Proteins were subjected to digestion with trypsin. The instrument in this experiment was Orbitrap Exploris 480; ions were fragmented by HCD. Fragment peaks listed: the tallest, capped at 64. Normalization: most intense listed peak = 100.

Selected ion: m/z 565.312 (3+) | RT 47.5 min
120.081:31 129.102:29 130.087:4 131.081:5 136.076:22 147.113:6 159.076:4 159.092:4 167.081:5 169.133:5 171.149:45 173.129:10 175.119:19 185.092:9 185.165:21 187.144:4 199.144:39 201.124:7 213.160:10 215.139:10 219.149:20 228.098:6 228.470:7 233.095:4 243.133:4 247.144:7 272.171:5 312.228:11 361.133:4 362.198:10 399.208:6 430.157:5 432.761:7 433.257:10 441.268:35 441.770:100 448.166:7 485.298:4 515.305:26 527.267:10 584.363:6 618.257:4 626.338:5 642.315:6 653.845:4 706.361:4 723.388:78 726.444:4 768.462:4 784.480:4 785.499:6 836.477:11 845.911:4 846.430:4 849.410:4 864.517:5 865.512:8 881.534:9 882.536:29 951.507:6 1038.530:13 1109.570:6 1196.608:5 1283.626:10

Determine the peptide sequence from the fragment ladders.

The precursor m/z of 565.312 at charge 3+ translates to a neutral mass of 1692.914 Da.

y-ion series, C-terminus onward, starting at 19.018 (water plus a proton):
y1 175.119: +156.101 = R
y3 399.208: +224.089 = a gap (could be H + S, in either order)
y4 527.267: +128.059 = Q
y5 626.338: +99.071 = V
y6 723.388: +97.050 = P
y7 836.477: +113.089 = L/I
y8 951.507: +115.030 = D
y9 1038.530: +87.023 = S
y10 1109.570: +71.040 = A
y11 1196.608: +87.038 = S
y12 1283.626: +87.018 = S
MH+ - last y ion: 410.30 = a gap, left open

b fragments, read from the N-terminus, starting with one proton (1.007):
b2 199.144: +198.137 = a gap consistent with V + V
b3 312.228: +113.084 = L/I

Given the precursor mass, the b ion at 312.228 and the y ion at 1283.626 break bonds that are 99.07 apart: V

That gives {198.137}LVSSASDLPVQ{224.089}R; these steps do not settle the rest. L is written for L/I.

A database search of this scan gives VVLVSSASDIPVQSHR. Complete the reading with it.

198.137 Da is VV, whose residues add up to 198.137.
224.089 Da is SH, whose residues add up to 224.091.
Peptide mass: 1692.916 Da (calculated).

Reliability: almost certain
Peak labels: 175.119 y1 | 399.208 y3 | 527.267 y4 | 626.338 y5 | 723.388 y6 | 362.198 y6 2+ | 836.477 y7 | 951.507 y8 | 1038.530 y9 | 1109.570 y10 | 1196.608 y11 | 1283.626 y12 | 642.315 y12 2+ | 199.144 b2 | 312.228 b3 | 706.361 y6-NH3 | 171.149 a2 | 361.133 int. SASD